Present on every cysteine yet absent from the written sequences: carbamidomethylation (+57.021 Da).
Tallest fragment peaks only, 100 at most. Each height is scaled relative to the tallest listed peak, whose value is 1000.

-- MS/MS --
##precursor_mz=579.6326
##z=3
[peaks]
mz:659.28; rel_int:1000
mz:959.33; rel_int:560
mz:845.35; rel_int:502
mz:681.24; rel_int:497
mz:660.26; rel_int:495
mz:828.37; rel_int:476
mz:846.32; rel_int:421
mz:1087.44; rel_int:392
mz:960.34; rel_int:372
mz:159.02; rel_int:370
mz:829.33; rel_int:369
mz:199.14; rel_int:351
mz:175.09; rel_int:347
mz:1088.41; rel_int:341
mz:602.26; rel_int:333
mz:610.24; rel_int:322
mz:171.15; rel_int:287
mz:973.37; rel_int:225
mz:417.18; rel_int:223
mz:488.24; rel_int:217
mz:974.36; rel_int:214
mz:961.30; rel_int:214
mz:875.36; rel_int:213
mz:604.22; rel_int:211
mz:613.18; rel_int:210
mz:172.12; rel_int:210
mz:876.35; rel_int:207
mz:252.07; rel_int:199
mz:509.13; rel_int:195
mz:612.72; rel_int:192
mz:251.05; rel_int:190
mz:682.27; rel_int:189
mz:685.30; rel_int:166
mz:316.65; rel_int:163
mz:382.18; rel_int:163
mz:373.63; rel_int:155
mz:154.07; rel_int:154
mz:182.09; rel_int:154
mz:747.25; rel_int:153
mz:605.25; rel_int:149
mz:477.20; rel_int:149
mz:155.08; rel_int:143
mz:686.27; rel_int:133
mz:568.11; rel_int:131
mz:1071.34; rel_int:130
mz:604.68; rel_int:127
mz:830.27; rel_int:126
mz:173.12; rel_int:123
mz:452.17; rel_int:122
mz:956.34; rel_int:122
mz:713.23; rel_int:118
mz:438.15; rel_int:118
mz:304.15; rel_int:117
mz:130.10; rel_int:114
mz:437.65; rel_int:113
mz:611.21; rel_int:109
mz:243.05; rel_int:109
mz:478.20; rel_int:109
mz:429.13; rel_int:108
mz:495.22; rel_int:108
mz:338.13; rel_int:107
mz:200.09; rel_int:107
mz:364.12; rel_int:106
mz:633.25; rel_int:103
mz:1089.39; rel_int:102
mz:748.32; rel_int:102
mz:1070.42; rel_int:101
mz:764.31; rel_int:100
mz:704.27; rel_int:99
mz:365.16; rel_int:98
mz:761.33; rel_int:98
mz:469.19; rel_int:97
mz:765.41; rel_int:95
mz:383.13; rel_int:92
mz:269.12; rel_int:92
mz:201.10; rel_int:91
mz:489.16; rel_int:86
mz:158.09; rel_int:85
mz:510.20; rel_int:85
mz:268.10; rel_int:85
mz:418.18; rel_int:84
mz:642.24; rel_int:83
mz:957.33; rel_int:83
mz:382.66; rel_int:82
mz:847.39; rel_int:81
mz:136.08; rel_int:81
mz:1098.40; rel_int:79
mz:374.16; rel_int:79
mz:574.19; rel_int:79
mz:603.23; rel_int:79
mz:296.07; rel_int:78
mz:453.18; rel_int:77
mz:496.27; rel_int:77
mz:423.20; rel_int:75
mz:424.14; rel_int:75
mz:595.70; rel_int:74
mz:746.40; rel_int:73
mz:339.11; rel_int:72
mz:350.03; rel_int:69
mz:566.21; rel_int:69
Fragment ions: {"y1 +R": 175.09, "y2 +E": 304.15, "y3 +I": 417.18, "y4 +A": 488.24, "y5 +N": 602.26, "y6 +G": 659.28, "y7 +W": 845.35, "y7++": 423.20, "y8 +Q": 973.37, "y9 +N": 1087.44, "y10++ +H": 612.72, "b7": 764.31, "b7++": 382.66, "y6-NH3": 642.24, "b3-NH3": 296.07, "b4-H2O": 382.18, "b5-H2O": 495.22, "b6-NH3": 633.25, "b7-H2O": 746.40, "W immonium": 159.02, "y3 isotope": 418.18, "y4 isotope": 489.16, "y5 isotope": 603.23, "y6 isotope": 660.26, "y9 isotope": 1088.41}
Peptide: QAISLHNQWGNAIER
Reliability: almost certain, 99%
Alternatives: none
Mods: none
Chemical formula: C75H117N25O23
Monoisotopic mass: 1735.8754 Da
Precursor mass error: +0.3 ppm
Share of listed intensity explained: 33%
Protein: Aminotransferase, class V (Tery_0185, Q119Z8)
Protein positions: 287-301
Taxon: Trichodesmium erythraeum
Stretches of unproven order: Q1-L5

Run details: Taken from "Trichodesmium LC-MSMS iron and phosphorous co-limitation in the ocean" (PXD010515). The sample under study is from Trichodesmium erythraeum IMS101. Digestion enzyme: trypsin. MS instrument: Orbitrap Fusion. Fragment tolerance: 0.5 m/z.